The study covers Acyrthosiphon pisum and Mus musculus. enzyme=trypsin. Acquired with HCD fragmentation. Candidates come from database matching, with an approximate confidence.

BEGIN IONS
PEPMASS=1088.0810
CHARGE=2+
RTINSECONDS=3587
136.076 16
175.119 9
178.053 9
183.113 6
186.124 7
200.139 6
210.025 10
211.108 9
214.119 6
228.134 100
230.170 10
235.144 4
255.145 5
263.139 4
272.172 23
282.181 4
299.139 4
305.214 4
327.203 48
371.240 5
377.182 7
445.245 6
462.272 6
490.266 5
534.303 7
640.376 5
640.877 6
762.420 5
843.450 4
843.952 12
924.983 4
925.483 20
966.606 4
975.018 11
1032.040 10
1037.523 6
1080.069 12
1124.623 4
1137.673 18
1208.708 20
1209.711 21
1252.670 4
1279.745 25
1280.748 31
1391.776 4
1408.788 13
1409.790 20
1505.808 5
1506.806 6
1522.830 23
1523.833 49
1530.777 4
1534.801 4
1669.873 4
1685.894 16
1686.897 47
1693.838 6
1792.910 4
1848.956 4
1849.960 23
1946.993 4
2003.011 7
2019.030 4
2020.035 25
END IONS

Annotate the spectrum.
y1 175.119; y2 272.172; y3 371.240; y4 534.303; y5 966.606; y7 1137.673; y8 1208.708; y9 1279.745; y9^2+ 640.376; y10 1408.788; y11 1522.830; y12 1685.894; y12^2+ 843.450; y13 1848.956; y13^2+ 924.983; b2 228.134; b3 327.203; b4 490.266; y2-NH3 255.145; y11-NH3 1505.808; b2-NH3 211.108; a2 200.139; a4 462.272; int. NV-CO 186.124; int. NV 214.119; int. VY-CO 235.144; int. VY 263.139; int. NVY 377.182; imm(Y) 136.076; tag ion 305.214; y9^2+ isotope 640.877; y8 isotope 1209.711; y9 isotope 1280.748; y10 isotope 1409.790; y11-NH3 isotope 1506.806

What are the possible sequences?
INVYYNEAAGNK(+304.21)YVPR (prob. 0.99)

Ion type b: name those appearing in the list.
b2, b3 and b4.

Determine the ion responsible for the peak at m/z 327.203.
The peak at m/z 327.203 comes from b3, that is, the first 3 residues (INV), charge 1+.

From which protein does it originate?
Tubulin beta-2A chain (Tubb2a, Q7TMM9, Mus musculus), residues 47 to 62.